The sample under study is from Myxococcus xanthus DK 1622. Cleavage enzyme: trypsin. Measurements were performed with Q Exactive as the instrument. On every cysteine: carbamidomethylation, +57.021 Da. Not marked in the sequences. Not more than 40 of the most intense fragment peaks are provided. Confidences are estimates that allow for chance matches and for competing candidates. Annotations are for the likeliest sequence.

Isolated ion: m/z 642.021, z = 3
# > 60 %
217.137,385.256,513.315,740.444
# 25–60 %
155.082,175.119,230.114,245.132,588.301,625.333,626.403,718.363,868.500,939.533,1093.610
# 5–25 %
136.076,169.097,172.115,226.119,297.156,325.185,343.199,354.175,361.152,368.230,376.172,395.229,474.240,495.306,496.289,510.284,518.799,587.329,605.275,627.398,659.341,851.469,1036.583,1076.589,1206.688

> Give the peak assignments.
y_1 +R at 175.119; y_3 +PI at 385.256; y_4 +Q at 513.315; y_5 +I at 626.403; y_6 +N at 740.444; y_7 +Q at 868.500; y_8 +A at 939.533; y_9 +P at 1036.583; y_9^2 at 518.799; y_10 +G at 1093.610; y_11 +I at 1206.688; b_2 +ML at 245.132; b_3 +M at 376.172; b_5 +TQ at 605.275; b_6 +I at 718.363; y_3-NH3 at 368.230; y_4-H2O at 495.306; y_4-NH3 at 496.289; y_7-NH3 at 851.469; y_9-NH3^2 at 510.284; y_10-NH3 at 1076.589; a_2 at 217.137; int. GP at 155.082; int. PA at 169.097; int. QP at 226.119; int. TQ at 230.114; int. PAQ at 297.156; int. TQI-H2O at 325.185; int. TQI at 343.199; int. GPAQ at 354.175; int. MTQ at 361.152; int. LMTQ at 474.240

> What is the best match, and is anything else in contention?
#1 MLMTQIIGPAQNIQPIR, probability 0.99

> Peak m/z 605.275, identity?
The ion b_5 accounts for m/z 605.275: the first 5 residues (MLMTQ), charge 1+.

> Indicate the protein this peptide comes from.
Uncharacterized protein (MXAN_0735, Q1DEC2), residues 381 to 397.

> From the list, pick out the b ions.
b2, b3, b5 and b6.

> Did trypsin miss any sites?
Zero missed sites.